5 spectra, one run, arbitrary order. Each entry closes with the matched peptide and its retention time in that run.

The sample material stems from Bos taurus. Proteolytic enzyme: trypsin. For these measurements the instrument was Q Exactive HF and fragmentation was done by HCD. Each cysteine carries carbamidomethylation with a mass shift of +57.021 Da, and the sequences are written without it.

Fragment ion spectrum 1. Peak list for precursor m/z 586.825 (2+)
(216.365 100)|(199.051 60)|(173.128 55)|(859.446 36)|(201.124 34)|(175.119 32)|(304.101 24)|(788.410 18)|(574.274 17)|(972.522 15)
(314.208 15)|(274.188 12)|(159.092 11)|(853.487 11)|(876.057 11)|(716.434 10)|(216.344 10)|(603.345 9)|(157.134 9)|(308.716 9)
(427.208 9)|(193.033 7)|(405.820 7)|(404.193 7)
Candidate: SLLATIFHDR
Estimated probability: 0.99
Runners-up: -
Explained peaks: 175.119 [y1]; 427.208 [y3]; 574.274 [y4]; 788.410 [y6]; 859.446 [y7]; 972.522 [y8]; 201.124 [b2]; 314.208 [b3]; 173.128 [a2]
Recorded at 71.0 min

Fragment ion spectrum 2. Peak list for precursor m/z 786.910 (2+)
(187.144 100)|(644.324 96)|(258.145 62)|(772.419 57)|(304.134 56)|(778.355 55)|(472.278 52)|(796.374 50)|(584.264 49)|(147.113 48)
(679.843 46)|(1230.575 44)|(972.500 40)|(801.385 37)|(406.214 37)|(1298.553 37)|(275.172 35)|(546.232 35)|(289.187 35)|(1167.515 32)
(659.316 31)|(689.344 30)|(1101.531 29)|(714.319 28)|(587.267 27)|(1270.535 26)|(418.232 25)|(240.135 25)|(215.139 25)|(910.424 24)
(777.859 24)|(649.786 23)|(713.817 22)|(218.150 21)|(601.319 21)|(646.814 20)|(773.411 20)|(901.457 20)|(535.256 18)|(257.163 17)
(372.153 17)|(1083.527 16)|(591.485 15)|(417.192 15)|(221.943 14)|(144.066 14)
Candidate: TLKEEAEKPEEAAK
Estimated probability: 0.99
Runners-up: -
Explained peaks: 147.113 [y1]; 218.150 [y2]; 289.187 [y3]; 418.232 [y4]; 644.324 [y6]; 772.419 [y7]; 901.457 [y8]; 972.500 [y9]; 1101.531 [y10]; 1230.575 [y11]; 679.843 [y12++]; 215.139 [b2]; 472.278 [b4]; 601.319 [b5]; 1083.527 [y10-H2O]; 187.144 [a2]; 240.135 [internal-KE-H2O]; 258.145 [internal-KE]
Recorded at 14.1 min

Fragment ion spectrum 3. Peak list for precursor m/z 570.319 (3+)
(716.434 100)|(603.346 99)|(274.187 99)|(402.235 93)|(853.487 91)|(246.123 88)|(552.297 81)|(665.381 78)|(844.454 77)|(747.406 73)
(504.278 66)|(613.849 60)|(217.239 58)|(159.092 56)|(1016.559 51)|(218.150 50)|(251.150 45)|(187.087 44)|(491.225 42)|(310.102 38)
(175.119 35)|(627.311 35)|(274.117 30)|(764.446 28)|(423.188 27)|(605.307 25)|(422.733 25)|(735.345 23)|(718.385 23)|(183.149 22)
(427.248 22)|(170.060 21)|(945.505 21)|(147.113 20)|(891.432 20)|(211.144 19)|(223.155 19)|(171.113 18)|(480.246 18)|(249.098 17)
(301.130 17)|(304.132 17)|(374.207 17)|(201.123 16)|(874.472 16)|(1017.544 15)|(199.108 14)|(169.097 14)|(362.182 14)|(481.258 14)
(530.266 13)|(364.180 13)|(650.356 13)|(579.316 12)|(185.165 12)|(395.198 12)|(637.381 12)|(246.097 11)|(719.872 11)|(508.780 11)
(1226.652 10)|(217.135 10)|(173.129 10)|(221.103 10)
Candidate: HLMVALVTPPAVFDAK
Estimated probability: 0.99
Runners-up: -
Explained peaks: 147.113 [y1]; 218.150 [y2]; 480.246 [y4]; 579.316 [y5]; 650.356 [y6]; 747.406 [y7]; 374.207 [y7++]; 844.454 [y8]; 422.733 [y8++]; 945.505 [y9]; 251.150 [b2]; 481.258 [b4]; 552.297 [b5]; 665.381 [b6]; 764.446 [b7]; 201.123 [y2-NH3]; 364.180 [b3-H2O]; 223.155 [a2]; 627.311 [internal-PPAVFD]
Recorded at 79.8 min

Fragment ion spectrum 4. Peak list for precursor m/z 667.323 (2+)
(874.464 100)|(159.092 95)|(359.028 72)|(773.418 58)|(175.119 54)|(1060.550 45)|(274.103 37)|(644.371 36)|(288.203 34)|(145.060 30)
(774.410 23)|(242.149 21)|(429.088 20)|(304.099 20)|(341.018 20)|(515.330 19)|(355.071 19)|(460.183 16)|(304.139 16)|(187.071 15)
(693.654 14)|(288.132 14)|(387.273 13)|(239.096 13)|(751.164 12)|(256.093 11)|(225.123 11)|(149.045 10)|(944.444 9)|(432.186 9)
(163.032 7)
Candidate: SGEWTEEQVLR
Estimated probability: 0.99
Runners-up: -
Explained peaks: 175.119 [y1]; 288.203 [y2]; 387.273 [y3]; 515.330 [y4]; 644.371 [y5]; 773.418 [y6]; 874.464 [y7]; 1060.550 [y8]; 145.060 [b2]; 274.103 [b3]; 460.183 [b4]; 256.093 [b3-H2O]; 432.186 [a4]; 187.071 [internal-GE]; 288.132 [internal-WT]; 159.092 [imm(W)]
Recorded at 43.9 min

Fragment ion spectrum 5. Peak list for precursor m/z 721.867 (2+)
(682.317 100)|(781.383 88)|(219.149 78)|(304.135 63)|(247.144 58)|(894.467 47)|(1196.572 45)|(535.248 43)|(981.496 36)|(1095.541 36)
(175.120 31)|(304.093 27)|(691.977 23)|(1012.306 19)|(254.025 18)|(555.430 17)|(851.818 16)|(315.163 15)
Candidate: VFTNSLVFGTSDR
Estimated probability: 0.99
Runners-up: -
Explained peaks: 175.120 [y1]; 535.248 [y5]; 682.317 [y6]; 781.383 [y7]; 894.467 [y8]; 981.496 [y9]; 1095.541 [y10]; 247.144 [b2]; 219.149 [a2]
Recorded at 104.0 min